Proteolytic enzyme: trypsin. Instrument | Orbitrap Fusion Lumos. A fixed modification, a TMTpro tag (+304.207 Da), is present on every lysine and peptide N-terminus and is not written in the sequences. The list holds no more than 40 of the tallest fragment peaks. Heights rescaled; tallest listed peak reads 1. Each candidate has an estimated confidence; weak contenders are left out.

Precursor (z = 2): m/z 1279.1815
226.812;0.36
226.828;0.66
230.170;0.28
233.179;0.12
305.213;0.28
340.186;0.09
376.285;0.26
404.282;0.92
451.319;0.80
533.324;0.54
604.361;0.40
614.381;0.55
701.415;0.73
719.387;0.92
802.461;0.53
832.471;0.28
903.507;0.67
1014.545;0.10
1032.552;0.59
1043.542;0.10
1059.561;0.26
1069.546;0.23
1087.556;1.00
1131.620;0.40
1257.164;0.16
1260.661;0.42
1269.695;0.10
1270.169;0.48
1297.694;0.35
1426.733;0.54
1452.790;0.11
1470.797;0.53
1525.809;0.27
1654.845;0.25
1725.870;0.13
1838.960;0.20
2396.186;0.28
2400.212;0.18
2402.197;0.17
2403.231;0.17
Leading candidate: VEADLN(-17.03)GTPIEVETTSYK [moderate]
Measured neutral mass: 2556.348 Da
Annotation: 305.213 -> tag ion, 340.186 -> internal PIE, 376.285 -> a(1), 404.282 -> b(1), 451.319 -> y(1), 533.324 -> b(2), 604.361 -> b(3), 614.381 -> y(2), 701.415 -> y(3), 719.387 -> b(4), 802.461 -> y(4), 832.471 -> b(5), 903.507 -> y(5), 1014.545 -> y(6)-H2O, 1032.552 -> y(6), 1059.561 -> a(8), 1069.546 -> b(8)-H2O, 1087.556 -> b(8), 1131.620 -> y(7), 1260.661 -> y(8), 1269.695 -> a(10), 1270.169 -> precursor-H2O++, 1297.694 -> b(10), 1426.733 -> b(11), 1452.790 -> y(10)-H2O, 1470.797 -> y(10), 1525.809 -> b(12), 1654.845 -> b(13), 1725.870 -> y(13), 1838.960 -> y(14)